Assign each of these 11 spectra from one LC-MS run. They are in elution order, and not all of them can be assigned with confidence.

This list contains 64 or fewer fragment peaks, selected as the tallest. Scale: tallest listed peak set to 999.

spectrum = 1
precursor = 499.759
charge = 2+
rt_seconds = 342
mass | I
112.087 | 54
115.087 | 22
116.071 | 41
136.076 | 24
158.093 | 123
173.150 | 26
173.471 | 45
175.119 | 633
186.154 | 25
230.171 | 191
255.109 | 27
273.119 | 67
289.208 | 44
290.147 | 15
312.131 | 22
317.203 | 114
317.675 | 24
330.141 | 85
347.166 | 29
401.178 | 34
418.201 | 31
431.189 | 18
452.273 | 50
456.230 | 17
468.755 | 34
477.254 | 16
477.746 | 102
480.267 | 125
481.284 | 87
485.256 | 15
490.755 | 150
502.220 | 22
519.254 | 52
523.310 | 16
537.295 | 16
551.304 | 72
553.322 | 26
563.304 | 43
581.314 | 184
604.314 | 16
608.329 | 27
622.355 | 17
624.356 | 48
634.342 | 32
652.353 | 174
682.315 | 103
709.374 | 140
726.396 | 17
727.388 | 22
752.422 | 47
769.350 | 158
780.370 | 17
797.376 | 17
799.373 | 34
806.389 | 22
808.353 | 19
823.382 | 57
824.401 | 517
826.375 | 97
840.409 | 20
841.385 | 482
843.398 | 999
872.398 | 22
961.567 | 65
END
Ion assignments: [(175.119, "y1"), (290.147, "y2"), (347.166, "y3"), (418.201, "y4"), (519.254, "y5"), (682.315, "y6"), (317.203, "b1"), (480.267, "b2"), (581.314, "b3"), (652.353, "b4"), (709.374, "b5"), (824.401, "b6"), (158.093, "y1-NH3"), (273.119, "y2-NH3"), (330.141, "y3-NH3"), (401.178, "y4-NH3"), (563.304, "b3-H2O"), (634.342, "b4-H2O"), (806.389, "b6-H2O"), (289.208, "a1"), (452.273, "a2"), (553.322, "a3"), (624.356, "a4"), (490.755, "p-H2O++"), (112.087, "R-NH3 immonium"), (136.076, "Y immonium"), (230.171, "tag ion")]
Sequence: [TMT6plex]-SYTAGDR
How sure: 99%
Close rivals: none
Bonds covered: 6 of 6

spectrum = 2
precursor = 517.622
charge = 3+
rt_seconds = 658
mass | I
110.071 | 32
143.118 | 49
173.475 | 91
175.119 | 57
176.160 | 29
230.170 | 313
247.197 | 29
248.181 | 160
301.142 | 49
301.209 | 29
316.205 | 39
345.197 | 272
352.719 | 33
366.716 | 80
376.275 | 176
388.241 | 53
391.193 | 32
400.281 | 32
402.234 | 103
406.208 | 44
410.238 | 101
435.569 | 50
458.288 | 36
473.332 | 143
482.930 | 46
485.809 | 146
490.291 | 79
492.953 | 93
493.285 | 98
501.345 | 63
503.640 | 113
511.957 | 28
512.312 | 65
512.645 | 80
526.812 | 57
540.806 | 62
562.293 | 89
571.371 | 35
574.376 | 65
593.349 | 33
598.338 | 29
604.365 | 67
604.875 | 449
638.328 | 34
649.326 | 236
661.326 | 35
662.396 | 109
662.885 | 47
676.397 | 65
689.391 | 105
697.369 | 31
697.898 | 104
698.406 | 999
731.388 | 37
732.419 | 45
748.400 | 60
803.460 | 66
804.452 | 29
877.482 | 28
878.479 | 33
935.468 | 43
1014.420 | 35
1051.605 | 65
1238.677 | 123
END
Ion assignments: [(175.119, "y1"), (388.241, "y3"), (689.391, "y6"), (345.197, "y6++"), (490.291, "b2"), (732.419, "b4"), (803.460, "b5"), (230.170, "tag ion")]
Sequence: [TMT6plex]-IM[Oxidation]ELAGMGLRGR at M+2
How sure: 30%
Close rivals: none

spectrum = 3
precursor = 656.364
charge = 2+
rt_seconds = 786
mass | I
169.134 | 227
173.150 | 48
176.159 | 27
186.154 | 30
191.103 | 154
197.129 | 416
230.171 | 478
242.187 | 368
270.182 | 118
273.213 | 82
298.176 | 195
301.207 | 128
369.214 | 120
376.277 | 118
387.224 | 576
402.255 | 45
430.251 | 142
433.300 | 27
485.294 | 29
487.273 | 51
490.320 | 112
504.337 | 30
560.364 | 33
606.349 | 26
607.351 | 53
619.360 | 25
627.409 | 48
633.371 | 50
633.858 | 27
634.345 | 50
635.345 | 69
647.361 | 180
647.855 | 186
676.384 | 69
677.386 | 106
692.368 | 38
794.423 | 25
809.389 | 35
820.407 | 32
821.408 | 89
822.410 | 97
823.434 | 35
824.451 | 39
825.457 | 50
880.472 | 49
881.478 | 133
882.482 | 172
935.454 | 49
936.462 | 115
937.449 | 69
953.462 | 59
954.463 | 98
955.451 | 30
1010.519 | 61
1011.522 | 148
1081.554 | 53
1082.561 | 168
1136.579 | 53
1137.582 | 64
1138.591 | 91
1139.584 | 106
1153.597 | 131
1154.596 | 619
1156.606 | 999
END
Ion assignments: [(376.277, "y1"), (490.320, "y2"), (619.360, "y3"), (676.384, "y4"), (880.472, "y6"), (301.207, "b1"), (430.251, "b2"), (487.273, "b3"), (634.345, "b4"), (820.407, "b6"), (273.213, "a1"), (402.255, "a2"), (606.349, "a4"), (230.171, "tag ion"), (607.351, "a4 M+1"), (635.345, "b4 M+1"), (677.386, "y4 M+1"), (821.408, "b6 M+1"), (822.410, "b6 M+2"), (881.478, "y6 M+1"), (882.482, "y6 M+2")]
Sequence: [TMT6plex]-AEGFGENK[TMT6plex] at M+2
How sure: 90%
Close rivals: none
Bonds covered: 7 of 7 | Taxon: Chlamydomonas reinhardtii

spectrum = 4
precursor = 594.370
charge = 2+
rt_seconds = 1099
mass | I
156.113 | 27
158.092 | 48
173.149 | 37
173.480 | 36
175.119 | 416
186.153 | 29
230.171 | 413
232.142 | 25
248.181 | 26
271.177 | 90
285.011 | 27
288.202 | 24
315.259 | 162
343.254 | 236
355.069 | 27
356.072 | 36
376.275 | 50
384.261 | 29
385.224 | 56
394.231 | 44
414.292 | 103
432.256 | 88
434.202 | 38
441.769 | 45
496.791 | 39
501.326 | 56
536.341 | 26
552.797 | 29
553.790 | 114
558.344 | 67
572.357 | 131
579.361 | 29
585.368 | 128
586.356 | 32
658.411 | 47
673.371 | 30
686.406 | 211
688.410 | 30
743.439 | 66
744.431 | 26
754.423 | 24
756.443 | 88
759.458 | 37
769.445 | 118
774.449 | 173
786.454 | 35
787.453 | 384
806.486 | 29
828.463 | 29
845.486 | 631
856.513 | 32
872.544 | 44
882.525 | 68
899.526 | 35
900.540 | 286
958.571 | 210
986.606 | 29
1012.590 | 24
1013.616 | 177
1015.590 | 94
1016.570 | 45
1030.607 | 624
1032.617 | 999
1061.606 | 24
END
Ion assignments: [(175.119, "y1"), (288.202, "y2"), (774.449, "y7"), (845.486, "y8"), (343.254, "b1"), (414.292, "b2"), (501.326, "b3"), (558.344, "b4"), (686.406, "b5"), (787.453, "b6"), (900.540, "b7"), (1013.616, "b8"), (158.092, "y1-NH3"), (271.177, "y2-NH3"), (384.261, "y3-NH3"), (756.443, "y7-H2O"), (828.463, "y8-NH3"), (769.445, "b6-H2O"), (882.525, "b7-H2O"), (315.259, "a1"), (658.411, "a5"), (759.458, "a6"), (872.544, "a7"), (585.368, "p-H2O++"), (230.171, "tag ion")]
Sequence: [TMT6plex]-IASGQTLLR
How sure: 99%
Close rivals: none
Bonds covered: 8 of 8

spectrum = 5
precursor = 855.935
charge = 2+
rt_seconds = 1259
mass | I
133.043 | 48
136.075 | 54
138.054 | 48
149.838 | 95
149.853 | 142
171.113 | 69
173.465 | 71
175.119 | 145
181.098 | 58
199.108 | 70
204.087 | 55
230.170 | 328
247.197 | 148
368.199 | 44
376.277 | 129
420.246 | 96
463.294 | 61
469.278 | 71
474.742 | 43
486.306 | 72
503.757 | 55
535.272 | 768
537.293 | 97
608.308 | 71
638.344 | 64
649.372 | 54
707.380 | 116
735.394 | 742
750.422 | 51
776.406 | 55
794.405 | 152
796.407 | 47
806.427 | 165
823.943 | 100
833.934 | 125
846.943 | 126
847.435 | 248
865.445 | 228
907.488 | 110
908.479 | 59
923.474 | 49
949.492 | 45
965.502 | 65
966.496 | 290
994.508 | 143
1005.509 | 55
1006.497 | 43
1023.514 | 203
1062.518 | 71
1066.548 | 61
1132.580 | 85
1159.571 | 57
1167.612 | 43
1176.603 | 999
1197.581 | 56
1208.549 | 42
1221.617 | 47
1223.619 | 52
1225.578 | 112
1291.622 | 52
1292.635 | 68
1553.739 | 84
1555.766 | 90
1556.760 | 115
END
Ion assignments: [(175.119, "y1"), (486.306, "y4"), (649.372, "y5"), (750.422, "y6"), (965.502, "y8"), (1176.603, "y10"), (1291.622, "y11"), (420.246, "b1"), (535.272, "b2"), (1062.518, "b7"), (1225.578, "b8"), (469.278, "y4-NH3"), (474.742, "y8-NH3++"), (1159.571, "y10-NH3"), (1208.549, "b8-NH3"), (1197.581, "a8"), (846.943, "p-H2O++"), (847.435, "p-NH3++"), (136.075, "Y immonium"), (230.170, "tag ion"), (1292.635, "y11 M+1")]
Sequence: [TMT6plex]-W[Trp->Kynurenin]DPNTNTYPTLR
How sure: 90%
Close rivals: none
Bonds covered: 7 of 11 | Taxon: Chlamydomonas reinhardtii

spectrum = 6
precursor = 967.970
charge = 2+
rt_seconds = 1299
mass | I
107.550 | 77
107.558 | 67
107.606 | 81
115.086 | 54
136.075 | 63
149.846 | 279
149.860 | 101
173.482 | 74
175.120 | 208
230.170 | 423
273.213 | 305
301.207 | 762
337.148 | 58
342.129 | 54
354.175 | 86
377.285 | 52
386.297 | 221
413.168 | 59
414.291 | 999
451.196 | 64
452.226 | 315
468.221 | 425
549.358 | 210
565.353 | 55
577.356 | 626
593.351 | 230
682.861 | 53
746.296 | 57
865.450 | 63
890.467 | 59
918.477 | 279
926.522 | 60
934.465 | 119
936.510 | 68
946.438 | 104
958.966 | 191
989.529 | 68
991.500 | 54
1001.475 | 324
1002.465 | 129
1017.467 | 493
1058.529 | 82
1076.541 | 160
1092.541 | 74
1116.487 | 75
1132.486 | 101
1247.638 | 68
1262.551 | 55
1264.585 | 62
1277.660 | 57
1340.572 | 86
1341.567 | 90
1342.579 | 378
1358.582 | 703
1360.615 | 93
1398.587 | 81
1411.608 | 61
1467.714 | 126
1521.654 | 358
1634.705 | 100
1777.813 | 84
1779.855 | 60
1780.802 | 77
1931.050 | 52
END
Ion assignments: none made
Sequence: unknown

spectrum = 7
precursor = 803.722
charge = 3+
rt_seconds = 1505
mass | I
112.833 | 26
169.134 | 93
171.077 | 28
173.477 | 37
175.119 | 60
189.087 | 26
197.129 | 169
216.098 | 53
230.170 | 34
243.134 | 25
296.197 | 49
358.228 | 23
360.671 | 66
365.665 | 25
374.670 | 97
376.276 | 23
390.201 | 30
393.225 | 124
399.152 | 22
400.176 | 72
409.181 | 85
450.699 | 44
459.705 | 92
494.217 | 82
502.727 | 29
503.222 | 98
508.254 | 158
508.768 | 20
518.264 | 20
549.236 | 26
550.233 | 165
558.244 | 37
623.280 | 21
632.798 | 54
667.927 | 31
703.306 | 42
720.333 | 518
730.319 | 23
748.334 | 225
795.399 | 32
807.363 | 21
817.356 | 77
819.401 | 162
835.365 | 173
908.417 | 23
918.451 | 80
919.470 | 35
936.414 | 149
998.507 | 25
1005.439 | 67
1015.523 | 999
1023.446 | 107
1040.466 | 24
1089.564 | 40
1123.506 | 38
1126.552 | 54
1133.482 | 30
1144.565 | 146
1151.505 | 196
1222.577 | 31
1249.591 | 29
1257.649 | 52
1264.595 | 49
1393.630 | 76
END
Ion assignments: [(175.119, "y1"), (393.225, "y3"), (508.254, "y4"), (623.280, "y5"), (720.333, "y6"), (360.671, "y6++"), (819.401, "y7"), (1015.523, "y9"), (1144.565, "y10"), (1257.649, "y11"), (390.201, "b1"), (550.233, "b2"), (748.334, "b4"), (835.365, "b5"), (936.414, "b6"), (1023.446, "b7"), (1151.505, "b8"), (1264.595, "b9"), (1393.630, "b10"), (703.306, "y6-NH3"), (1126.552, "y10-H2O"), (730.319, "b4-H2O"), (817.356, "b5-H2O"), (1005.439, "b7-H2O"), (908.417, "a6"), (1123.506, "a8"), (169.134, "PV-CO internal"), (171.077, "TS-H2O internal"), (189.087, "TS internal"), (197.129, "PV internal"), (216.098, "SQ internal"), (243.134, "LE internal"), (296.197, "PVV internal"), (399.152, "PDDA internal"), (230.170, "tag ion")]
Sequence: [TMT6plex]-C[Carbamidomethyl]C[Carbamidomethyl]PTSTSQLEPVVPDDAFR at M+1
How sure: 99%
Close rivals: none
Bonds covered: 15 of 18 | Taxon: Chlamydomonas reinhardtii

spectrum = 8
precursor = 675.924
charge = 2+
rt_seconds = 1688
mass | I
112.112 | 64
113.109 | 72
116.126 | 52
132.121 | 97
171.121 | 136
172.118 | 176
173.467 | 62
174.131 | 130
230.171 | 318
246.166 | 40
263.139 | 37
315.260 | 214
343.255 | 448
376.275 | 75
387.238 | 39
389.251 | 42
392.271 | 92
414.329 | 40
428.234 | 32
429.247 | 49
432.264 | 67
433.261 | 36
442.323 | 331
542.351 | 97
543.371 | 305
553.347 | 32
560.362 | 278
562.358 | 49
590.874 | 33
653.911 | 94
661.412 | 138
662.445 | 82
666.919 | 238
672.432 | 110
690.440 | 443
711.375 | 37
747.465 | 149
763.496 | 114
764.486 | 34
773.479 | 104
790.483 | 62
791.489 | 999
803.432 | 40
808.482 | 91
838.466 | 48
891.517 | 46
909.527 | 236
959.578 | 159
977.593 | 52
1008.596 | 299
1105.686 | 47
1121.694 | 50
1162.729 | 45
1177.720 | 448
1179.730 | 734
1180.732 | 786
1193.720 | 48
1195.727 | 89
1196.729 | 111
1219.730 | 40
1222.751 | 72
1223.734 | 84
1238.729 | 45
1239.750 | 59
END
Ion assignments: [(376.275, "y1"), (560.362, "y3"), (661.412, "y4"), (808.482, "y5"), (909.527, "y6"), (1008.596, "y7"), (343.255, "b1"), (442.323, "b2"), (543.371, "b3"), (690.440, "b4"), (791.489, "b5"), (542.351, "y3-H2O"), (891.517, "y6-H2O"), (672.432, "b4-H2O"), (773.479, "b5-H2O"), (315.260, "a1"), (414.329, "a2"), (662.445, "a4"), (763.496, "a5"), (666.919, "p-H2O++"), (230.171, "tag ion")]
Sequence: [TMT6plex]-IVTFTP[Oxidation]AK[TMT6plex]
How sure: 75%
Close rivals: none

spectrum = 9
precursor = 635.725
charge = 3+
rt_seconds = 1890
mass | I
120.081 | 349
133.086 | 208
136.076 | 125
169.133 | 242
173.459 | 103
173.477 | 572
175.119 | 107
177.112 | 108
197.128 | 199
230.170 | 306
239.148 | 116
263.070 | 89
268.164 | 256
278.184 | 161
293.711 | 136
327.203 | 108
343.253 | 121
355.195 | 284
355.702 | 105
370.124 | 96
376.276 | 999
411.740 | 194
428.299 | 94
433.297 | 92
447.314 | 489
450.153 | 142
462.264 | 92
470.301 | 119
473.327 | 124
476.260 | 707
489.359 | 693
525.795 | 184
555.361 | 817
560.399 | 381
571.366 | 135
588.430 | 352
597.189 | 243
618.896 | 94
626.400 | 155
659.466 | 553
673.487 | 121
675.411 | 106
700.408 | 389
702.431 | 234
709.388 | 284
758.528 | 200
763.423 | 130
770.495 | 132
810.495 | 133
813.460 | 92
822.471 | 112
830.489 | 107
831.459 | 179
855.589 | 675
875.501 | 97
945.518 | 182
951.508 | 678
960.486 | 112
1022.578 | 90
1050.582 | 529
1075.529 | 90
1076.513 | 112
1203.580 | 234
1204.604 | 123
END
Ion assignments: [(376.276, "y1"), (489.359, "y2"), (588.430, "y3"), (659.466, "y4"), (758.528, "y5"), (855.589, "y6"), (428.299, "y6++"), (709.388, "b4"), (355.195, "b4++"), (822.471, "b5"), (411.740, "b5++"), (951.508, "b6"), (476.260, "b6++"), (1050.582, "b7"), (525.795, "b7++"), (169.133, "VP-CO internal"), (197.128, "VP internal"), (268.164, "PVA internal"), (230.170, "tag ion")]
Sequence: [TMT6plex]-H[Carbamidomethyl]LGDLEVPVAVLK[TMT6plex]
How sure: 60%
Close rivals: [TMT6plex]-HLGD[Carbamidomethyl]LEVPVAVLK[TMT6plex] (15%)
These differ only in where the modification sits.

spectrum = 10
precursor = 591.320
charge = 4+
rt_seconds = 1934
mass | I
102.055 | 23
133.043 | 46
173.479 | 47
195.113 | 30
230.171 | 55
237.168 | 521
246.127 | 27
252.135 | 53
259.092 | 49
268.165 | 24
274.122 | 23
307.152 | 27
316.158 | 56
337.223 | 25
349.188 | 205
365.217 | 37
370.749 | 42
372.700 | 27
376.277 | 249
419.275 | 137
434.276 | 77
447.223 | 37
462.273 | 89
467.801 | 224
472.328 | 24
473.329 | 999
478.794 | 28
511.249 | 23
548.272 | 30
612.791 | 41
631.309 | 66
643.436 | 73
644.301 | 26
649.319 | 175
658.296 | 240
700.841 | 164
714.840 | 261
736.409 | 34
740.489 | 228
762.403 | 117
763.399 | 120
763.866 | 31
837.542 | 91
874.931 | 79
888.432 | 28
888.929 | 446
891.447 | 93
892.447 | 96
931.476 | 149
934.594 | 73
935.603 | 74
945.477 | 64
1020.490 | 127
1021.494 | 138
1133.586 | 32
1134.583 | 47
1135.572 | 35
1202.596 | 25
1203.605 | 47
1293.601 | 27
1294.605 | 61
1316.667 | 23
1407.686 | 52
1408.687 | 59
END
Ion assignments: none made
Sequence: unidentified

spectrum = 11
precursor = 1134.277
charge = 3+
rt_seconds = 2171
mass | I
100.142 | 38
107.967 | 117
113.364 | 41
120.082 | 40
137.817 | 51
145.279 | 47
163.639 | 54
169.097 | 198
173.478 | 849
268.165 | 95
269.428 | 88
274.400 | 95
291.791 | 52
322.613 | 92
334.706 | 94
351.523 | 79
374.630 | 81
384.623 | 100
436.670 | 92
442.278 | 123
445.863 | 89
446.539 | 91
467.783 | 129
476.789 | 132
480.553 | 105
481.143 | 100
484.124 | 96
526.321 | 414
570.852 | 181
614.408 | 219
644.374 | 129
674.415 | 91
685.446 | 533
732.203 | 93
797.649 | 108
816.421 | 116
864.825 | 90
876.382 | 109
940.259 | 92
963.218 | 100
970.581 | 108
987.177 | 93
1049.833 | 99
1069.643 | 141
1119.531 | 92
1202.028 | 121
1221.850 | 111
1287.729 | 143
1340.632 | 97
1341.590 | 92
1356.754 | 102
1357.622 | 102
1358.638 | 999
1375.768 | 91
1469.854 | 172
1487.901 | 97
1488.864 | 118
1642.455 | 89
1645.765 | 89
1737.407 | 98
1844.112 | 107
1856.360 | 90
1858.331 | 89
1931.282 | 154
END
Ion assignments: [(876.382, "y8"), (1119.531, "y11"), (1358.638, "y14"), (1645.765, "y17"), (614.408, "b4"), (685.446, "b5"), (970.581, "b8"), (1069.643, "b9"), (1287.729, "b11"), (1340.632, "y14-H2O"), (1356.754, "b12-H2O"), (1469.854, "b13-H2O"), (268.165, "VAP internal"), (120.082, "F immonium")]
Sequence: [TMT6plex]-ATLVAPTSVAFSLPAVSSLPAATAAADC[Carbamidomethyl]NAAVR at M+1
How sure: 90%
Close rivals: none
Bonds covered: 9 of 32

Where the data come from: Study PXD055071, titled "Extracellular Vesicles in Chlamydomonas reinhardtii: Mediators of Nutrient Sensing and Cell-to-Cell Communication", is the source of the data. The material is from Chlamydomonas reinhardtii. Cells grown in TAP or nitrogen-free TAP under continuous light at 25 °C; extracellular vesicles isolated from culture medium and proteins analysed by LC-MS/MS on an Orbitrap Fusion. Conditions of this sample: material: extracellular vesicles from culture medium. Proteolytic enzyme: trypsin. Spectra were recorded on Orbitrap Fusion using HCD fragmentation.